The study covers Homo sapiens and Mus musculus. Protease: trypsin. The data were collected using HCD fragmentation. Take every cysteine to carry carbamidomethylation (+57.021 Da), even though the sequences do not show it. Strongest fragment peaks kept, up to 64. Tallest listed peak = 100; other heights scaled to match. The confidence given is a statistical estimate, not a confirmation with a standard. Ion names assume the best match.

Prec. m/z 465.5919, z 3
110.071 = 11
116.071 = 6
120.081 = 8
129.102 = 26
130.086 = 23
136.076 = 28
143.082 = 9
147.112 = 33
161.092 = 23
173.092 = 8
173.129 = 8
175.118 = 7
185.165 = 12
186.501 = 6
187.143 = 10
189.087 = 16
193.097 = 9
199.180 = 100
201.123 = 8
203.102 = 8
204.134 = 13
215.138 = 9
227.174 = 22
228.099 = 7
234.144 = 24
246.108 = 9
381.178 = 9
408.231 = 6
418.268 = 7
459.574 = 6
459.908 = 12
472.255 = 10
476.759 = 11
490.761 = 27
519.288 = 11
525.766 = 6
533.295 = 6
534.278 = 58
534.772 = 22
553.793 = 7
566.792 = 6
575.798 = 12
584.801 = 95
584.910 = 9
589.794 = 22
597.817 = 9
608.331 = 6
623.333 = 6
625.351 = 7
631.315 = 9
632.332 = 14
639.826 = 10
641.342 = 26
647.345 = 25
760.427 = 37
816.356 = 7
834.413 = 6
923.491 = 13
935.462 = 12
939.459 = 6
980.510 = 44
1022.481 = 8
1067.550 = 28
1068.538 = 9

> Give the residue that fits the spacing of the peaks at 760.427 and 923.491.
For a gap of 163.064, the match is tyrosine (Y), with residue mass 163.063.

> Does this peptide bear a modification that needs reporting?
The answer is no.

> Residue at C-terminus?
Lysine, K.

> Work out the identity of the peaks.
y1 147.11
y2 234.14
y4 519.29
y5 647.35
y6 760.43
y7 923.49
y8 980.51
y8++ 490.76
y9 1067.55
y9++ 534.28
y10++ 584.80
y11++ 641.34
b2 227.17
y1-H2O 129.10
y1-NH3 130.09
y3-H2O++ 173.09
y9-NH3++ 525.77
y10-H2O++ 575.80
y11-H2O++ 632.33
a2 199.18
internal TS-CO 161.09
internal LT-CO 187.14
internal TS 189.09
internal LT 215.14
internal TSG-H2O 228.10
internal TSG 246.11
immonium Y 136.08

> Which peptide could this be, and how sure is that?
1. LLTSGYLQRESK | 0.99

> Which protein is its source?
Ubiquitin thioesterase OTUB1 (OTUB1, Q96FW1, Homo sapiens), residues 177 to 188; the same sequence is also encoded elsewhere (other genes: 1).

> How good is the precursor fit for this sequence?
Error -1.9 ppm vs. calculated m/z 465.5928.